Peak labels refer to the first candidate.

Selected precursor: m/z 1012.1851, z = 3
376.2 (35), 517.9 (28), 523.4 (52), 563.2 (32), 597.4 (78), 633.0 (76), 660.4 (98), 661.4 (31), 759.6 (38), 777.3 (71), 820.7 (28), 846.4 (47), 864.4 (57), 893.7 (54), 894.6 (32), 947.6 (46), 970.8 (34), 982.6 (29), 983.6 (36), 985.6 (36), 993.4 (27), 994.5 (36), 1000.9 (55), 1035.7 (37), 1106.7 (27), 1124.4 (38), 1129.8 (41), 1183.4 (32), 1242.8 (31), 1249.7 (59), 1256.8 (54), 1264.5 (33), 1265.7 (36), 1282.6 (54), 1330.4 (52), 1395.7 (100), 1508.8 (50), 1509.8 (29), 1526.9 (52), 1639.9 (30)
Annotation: [(376.2, "y1 +K(+229.16)"), (523.4, "y2 +F"), (660.4, "y3 +H"), (759.6, "y4 +V"), (947.6, "y6 +ST"), (517.9, "y7++ +S"), (1249.7, "y9 +TN"), (1526.9, "y11 +NY"), (1639.9, "y12 +I"), (820.7, "y12++"), (1129.8, "y18++"), (777.3, "b5"), (864.4, "b6 +S"), (1124.4, "b8 +FL"), (1282.6, "b10 +SA"), (1395.7, "b11 +I"), (1508.8, "b12 +I"), (893.7, "b14++ +NY"), (1000.9, "b16++ +TN"), (1256.8, "b21++"), (1330.4, "b22++ +F"), (846.4, "b6-H2O"), (993.4, "b7-H2O"), (1035.7, "b17-H2O++"), (661.4, "y3 isotope"), (1509.8, "b12 isotope")]
Likeliest peptide: (+229.16)-ESSEDSFLSAIINYTNSSTVHFK(+229.16) (99%)
Mods: a TMT 6/10/11-plex tag on the N-terminus and a TMT 6/10/11-plex tag on K23 | Calculated mass: 3033.5337 Da | Error: -0.1 ppm | Matched intensity: 70% | Protein: Afadin (AFDN, P55196) | Position in protein: 609-631 | Neutral mass: 3033.533 Da

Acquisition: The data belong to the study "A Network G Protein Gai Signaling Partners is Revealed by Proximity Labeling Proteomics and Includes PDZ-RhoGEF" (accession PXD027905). The sample originates from Homo sapiens. The digest was prepared with trypsin. How were the spectra acquired? On Orbitrap Fusion, using CID. MS2 resolution: low (0.5 m/z tolerance).